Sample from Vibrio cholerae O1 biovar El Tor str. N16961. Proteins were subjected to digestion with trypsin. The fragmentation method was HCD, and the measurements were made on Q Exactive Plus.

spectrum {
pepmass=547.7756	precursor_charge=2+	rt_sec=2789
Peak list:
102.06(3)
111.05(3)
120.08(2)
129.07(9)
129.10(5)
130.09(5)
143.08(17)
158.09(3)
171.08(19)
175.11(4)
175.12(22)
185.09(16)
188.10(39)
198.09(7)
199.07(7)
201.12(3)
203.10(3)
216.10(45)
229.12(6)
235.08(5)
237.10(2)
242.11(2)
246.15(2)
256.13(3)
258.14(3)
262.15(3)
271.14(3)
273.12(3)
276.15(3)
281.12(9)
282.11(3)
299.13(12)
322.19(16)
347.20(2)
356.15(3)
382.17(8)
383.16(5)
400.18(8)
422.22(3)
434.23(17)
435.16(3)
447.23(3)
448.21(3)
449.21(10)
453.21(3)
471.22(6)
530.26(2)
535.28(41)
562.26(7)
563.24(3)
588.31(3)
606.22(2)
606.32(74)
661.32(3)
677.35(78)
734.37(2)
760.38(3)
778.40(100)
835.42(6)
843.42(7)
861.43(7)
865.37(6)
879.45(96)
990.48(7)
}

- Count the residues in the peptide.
  It contains 11 residues.

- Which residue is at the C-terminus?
  Arginine, R.

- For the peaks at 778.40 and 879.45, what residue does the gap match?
  The residue mass of threonine (T) is 101.05, which matches the gap of 101.05.

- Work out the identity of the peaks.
  y1+ +R 175.12, y2+ +A 246.15, y3+ +T 347.20, y4+ +S 434.23, y5+ +T 535.28, y6+ +A 606.32, y7+ +A 677.35, y8+ +T 778.40, y9+ +T 879.45, b2+ +NT 216.10, y1-NH3+ 158.09, y6-H2O+ 588.31, y8-H2O+ 760.38, b2-H2O+ 198.09, b2-NH3+ 199.07, b3-H2O+ 299.13, b4-H2O+ 400.18, b5-H2O+ 471.22, a2+ 188.10, int AA 143.08, int TT-CO 175.11, int TT-H2O 185.09, int TT 203.10

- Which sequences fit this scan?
  #1 NTTTAATSTAR - high